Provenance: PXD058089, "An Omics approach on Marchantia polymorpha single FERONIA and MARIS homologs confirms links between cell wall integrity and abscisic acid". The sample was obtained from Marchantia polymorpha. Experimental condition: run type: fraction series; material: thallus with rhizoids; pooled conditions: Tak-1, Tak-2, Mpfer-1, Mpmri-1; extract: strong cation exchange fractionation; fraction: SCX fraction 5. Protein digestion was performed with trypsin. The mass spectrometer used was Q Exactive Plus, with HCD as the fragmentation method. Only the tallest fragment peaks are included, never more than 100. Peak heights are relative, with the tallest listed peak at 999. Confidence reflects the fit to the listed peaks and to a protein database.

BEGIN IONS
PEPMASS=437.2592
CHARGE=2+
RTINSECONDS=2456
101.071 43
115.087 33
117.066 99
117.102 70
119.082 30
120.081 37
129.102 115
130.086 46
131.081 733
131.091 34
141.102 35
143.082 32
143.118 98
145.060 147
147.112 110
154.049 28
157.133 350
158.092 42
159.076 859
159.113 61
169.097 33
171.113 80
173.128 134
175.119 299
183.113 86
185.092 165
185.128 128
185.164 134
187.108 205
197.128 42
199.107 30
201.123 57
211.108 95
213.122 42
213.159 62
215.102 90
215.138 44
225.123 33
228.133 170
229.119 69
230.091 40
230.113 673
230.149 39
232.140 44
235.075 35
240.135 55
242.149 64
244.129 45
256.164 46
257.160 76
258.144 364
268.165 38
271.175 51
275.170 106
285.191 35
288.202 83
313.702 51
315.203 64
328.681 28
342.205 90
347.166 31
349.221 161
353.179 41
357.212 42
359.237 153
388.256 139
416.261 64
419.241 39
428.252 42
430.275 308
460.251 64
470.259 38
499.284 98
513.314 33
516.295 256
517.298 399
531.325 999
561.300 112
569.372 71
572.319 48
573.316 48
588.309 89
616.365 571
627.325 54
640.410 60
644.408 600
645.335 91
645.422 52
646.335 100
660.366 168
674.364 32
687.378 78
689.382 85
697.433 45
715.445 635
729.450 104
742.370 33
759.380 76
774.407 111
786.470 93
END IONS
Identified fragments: 175.12 is y1; 288.20 is y2; 359.24 is y3; 430.28 is y4; 531.33 is y5; 644.41 is y6; 715.45 is y7; 159.08 is b2; 230.11 is b3; 158.09 is y1-NH3; 271.18 is y2-NH3; 513.31 is y5-H2O; 257.16 is y5-H2O²⁺; 313.70 is y6-H2O²⁺; 697.43 is y7-H2O; 349.22 is y7-H2O²⁺; 131.08 is a2; 428.25 is p-H2O²⁺; 115.09 is internal AA-CO; 143.08 is internal AA; 157.13 is internal AL-CO; 185.13 is internal AL; 197.13 is internal LT-H2O; 215.14 is internal LT; 244.13 is internal TAA; 256.16 is internal AAL; 357.21 is internal AALT
Best hit: SAALTAAIR 99%
Error: -4.7 ppm
Bond coverage: 7 of 8
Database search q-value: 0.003
Further peaks fit a co-eluting peptide: LNEPMIR/2 at m/z 436.74, with 228.13 is b2; 419.24 is y3; 516.30 is y4; 645.34 is y5; 759.38 is y6